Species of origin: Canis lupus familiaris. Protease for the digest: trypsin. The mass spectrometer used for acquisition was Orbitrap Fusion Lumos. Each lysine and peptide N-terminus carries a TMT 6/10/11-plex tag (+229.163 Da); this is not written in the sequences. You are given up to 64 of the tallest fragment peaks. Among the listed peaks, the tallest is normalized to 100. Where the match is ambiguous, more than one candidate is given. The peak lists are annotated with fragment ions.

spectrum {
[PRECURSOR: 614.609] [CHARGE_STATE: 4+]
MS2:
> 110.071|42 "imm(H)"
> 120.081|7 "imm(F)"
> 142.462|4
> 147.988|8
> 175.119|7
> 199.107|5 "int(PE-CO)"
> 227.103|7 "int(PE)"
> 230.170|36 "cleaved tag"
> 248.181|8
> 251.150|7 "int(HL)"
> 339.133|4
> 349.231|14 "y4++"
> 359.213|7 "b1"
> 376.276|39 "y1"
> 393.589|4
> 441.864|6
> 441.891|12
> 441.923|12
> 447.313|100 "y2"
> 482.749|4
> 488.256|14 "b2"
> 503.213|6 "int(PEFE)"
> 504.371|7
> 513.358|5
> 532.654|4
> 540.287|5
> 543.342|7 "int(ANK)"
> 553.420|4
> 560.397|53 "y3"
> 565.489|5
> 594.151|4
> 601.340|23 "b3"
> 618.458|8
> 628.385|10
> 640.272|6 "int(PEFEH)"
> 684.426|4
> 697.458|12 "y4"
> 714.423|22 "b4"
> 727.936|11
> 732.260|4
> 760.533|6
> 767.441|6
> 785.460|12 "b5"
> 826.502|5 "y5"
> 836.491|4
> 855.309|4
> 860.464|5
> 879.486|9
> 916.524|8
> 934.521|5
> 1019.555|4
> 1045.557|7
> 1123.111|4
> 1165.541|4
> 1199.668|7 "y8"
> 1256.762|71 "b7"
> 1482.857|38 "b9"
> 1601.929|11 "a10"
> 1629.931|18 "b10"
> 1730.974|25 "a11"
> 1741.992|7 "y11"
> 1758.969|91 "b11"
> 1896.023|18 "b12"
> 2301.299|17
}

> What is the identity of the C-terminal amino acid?
The residue is lysine (K).

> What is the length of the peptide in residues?
Peptide length = 15 residues.

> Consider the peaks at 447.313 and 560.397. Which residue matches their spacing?
Observed difference: 113.084. Matching residue: leucine or isoleucine (L/I). Residue mass: 113.084.

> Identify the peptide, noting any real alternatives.
EELIANKPEFEHLAK
ID confidence: 0.99

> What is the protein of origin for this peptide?
Amidophosphoribosyltransferase (PPAT, A0A8I3S068), residues 451 to 465.